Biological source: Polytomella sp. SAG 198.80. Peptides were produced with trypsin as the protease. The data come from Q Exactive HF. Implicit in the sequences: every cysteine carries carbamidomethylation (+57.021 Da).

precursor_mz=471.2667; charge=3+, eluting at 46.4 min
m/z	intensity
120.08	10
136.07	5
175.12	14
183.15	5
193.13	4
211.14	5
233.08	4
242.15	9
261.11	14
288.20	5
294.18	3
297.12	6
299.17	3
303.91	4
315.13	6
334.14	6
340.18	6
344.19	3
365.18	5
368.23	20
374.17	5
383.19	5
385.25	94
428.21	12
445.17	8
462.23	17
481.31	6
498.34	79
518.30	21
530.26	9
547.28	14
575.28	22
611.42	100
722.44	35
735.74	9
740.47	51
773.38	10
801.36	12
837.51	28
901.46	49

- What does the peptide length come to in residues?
  Number of residues: 12.

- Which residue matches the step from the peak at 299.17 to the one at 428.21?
  A gap of 129.04 fits glutamate (E), residue mass 129.04.

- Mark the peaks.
  y1 +R = 175.12, y2 +I = 288.20, y3 +P = 385.25, y3++ = 193.13, y4 +L = 498.34, y5 +I = 611.42, y6 +E = 740.47, y7 +P = 837.51, b2 +IQ = 242.15, b3 +G = 299.17, b4 +E = 428.21, b5 +F = 575.28, b7 +PE = 801.36, y3-NH3 = 368.23, y4-NH3 = 481.31, y6-H2O = 722.44, a5 = 547.28, a7 = 773.38, int(LP-CO) = 183.15, int(LP) = 211.14, int(QGE-H2O) = 297.12, int(QGE) = 315.13, int(GEF) = 334.14, int(PEI) = 340.18, int(EFP) = 374.17, imm F = 120.08

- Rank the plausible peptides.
  IQGEFPEILPIR (99%)